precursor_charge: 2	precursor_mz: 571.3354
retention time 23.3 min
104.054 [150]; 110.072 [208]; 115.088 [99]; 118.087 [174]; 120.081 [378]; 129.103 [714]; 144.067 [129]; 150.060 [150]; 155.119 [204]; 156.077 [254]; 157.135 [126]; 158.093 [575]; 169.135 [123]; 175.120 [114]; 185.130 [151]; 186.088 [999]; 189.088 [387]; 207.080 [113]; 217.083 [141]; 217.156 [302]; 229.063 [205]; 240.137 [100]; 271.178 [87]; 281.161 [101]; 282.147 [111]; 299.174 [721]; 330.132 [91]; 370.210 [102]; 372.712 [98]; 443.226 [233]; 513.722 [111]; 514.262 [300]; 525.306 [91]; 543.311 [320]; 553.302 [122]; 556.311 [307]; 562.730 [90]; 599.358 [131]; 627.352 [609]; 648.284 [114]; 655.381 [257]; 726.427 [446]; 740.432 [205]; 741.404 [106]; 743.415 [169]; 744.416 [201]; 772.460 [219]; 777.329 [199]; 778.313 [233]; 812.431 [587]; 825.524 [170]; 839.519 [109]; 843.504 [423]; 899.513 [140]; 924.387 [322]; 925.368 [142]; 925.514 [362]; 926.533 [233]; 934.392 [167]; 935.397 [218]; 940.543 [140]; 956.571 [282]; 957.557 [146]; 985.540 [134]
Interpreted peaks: b2 (186.09); b3 (299.17); b9 (812.43); a2 (158.09); y9 (843.50); b10 (925.51); y2 (217.16); y10 (956.57); y8 (772.46); y1 (118.09); b3-NH3 (282.15); b4 (370.21); b3-H2O (281.16); a3 (271.18)
ID: NAIAGADKAIVV
Posterior probability: 99%
PTMs: none
Calculated mass: 1140.6503 Da
Precursor error: +5.2 ppm
Share of listed intensity explained: 33%
Backbone bonds with an ion: 6 of 11
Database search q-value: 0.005
Order not fixed by the main ion series: N1-A2, G5-A9

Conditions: This one is from Desulfofundulus sp. TPOSR. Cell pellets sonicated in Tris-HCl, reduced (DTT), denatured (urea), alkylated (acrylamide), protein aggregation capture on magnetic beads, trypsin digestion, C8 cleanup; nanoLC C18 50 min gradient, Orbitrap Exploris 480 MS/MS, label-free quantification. Conditions of this sample: strain: TPOSR (DSM 110707); genome: GCF_011393055.1; material: cells; time: mid-exponential phase. Proteins were subjected to digestion with trypsin. Recorded with HCD fragmentation (instrument: Orbitrap Exploris 480).